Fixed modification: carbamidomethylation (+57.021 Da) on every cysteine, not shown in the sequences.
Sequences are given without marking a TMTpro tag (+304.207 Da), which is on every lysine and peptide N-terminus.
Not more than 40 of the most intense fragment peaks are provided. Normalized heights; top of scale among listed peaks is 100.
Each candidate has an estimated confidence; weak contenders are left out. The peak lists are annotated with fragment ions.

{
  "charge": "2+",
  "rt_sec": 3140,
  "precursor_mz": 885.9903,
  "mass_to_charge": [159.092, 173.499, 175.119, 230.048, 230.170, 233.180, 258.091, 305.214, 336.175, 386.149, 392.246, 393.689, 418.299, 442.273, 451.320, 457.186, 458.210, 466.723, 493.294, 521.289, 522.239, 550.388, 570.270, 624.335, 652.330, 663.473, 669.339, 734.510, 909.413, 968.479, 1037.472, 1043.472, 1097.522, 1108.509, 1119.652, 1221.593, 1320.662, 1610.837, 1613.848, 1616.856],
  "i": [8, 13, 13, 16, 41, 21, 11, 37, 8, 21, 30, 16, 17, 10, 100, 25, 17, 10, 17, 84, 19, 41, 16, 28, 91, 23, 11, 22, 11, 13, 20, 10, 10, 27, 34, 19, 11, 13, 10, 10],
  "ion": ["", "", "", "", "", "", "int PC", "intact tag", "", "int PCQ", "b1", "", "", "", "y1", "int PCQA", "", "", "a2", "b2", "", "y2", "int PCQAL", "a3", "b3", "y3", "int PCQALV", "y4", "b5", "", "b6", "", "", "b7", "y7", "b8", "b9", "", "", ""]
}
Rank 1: SEMPCQALVK
Posterior probability: 99%
Lower-ranked matches: nothing close
Elemental formula: C64[13C]14H133N15[15N]4O22S2; Theoretical neutral mass: 1769.9665 Da; Mass error: -0.3 ppm; Cleavages seen: 8 of 9; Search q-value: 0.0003; Protein match: Cytoskeleton-associated protein 5 (Ckap5, A0A8I6ALB1); Location: 633-642; Taxon: Rattus norvegicus; Order not fixed by the main ion series: P4-C5

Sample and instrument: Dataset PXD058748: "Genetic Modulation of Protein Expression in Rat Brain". The sample was sourced from Rattus norvegicus. Digestion protease: trypsin. The fragmentation method was HCD, and the measurements were made on Orbitrap Fusion.